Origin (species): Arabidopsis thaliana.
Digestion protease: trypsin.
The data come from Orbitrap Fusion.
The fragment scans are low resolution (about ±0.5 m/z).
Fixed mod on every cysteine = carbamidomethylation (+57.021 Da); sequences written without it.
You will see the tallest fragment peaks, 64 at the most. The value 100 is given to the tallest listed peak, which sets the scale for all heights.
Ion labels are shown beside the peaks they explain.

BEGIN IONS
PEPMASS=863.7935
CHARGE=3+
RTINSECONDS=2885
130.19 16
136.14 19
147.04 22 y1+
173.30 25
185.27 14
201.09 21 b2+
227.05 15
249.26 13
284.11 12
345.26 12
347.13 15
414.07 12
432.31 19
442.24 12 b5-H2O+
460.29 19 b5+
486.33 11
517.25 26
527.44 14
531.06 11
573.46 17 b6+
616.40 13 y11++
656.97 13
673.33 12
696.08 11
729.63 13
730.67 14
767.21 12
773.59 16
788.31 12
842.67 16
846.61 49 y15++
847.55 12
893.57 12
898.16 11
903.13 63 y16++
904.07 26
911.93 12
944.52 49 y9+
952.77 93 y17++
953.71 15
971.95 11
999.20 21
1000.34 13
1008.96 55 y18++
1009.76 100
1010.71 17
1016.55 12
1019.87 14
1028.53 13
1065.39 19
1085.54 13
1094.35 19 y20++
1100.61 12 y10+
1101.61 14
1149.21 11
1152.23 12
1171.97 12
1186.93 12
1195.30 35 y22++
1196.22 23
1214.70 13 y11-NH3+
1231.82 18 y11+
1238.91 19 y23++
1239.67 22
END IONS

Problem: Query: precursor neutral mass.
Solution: Taking the proton mass 1.00728 off the m/z and then multiplying by 3 gives 2588.359 Da.

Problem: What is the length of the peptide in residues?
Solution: The peptide has 24 residues.

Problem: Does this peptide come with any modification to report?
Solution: Modifications to report: none.

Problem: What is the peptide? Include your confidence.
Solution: ISSDGIIVLSMEIMRPGVSENTLK
Probability correct: 99%

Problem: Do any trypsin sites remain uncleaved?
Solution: No missed sites.

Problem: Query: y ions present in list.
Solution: y1, y9, y10, y11, y15, y16, y17, y18, y20, y22 and y23.